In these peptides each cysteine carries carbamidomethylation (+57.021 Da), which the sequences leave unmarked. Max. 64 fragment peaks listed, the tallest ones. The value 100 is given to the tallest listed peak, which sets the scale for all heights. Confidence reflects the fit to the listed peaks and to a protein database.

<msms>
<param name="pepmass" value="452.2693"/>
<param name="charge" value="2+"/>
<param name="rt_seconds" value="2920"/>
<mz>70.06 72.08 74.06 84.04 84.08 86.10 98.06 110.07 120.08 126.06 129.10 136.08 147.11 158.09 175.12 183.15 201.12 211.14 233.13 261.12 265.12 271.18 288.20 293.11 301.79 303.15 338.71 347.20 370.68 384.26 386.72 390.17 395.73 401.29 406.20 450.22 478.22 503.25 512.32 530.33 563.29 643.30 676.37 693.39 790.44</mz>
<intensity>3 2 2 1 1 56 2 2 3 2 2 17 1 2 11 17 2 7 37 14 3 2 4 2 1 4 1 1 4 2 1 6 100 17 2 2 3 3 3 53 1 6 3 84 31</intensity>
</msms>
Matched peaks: [(175.12, "y1 +R"), (288.20, "y2 +L"), (401.29, "y3 +L"), (530.33, "y4 +E"), (693.39, "y5 +Y"), (347.20, "y5++"), (790.44, "y6 +P"), (395.73, "y6++"), (211.14, "b2 +LP"), (503.25, "b4 +YE"), (158.09, "y1-NH3"), (271.18, "y2-NH3"), (384.26, "y3-NH3"), (512.32, "y4-H2O"), (386.72, "y6-H2O++"), (183.15, "a2"), (233.13, "internal-PY-CO"), (261.12, "internal-PY"), (265.12, "internal-YE-CO"), (293.11, "internal-YE"), (390.17, "internal-PYE"), (406.20, "internal-YEL"), (84.04, "immonium E-H2O"), (86.10, "immonium L/I"), (136.08, "immonium Y")]
Candidate peptides:
1. LPYELLR	99%
Precursor error: +1.7 ppm; Explained intensity: 91%; Backbone bonds with an ion: 6 of 6; Measured neutral mass: 902.524 Da; Residues the ladder does not order: none

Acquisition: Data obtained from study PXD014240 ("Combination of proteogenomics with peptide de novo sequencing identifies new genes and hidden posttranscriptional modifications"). The sample derives from Sordaria macrospora. Sample details: strain: R19027 (wild type); genotype: wild type; genome: PRJNA391581; material: mycelium; time: 7 days; medium: BMM liquid medium; method: trypsin digestion, pH 8. Proteolysis: trypsin.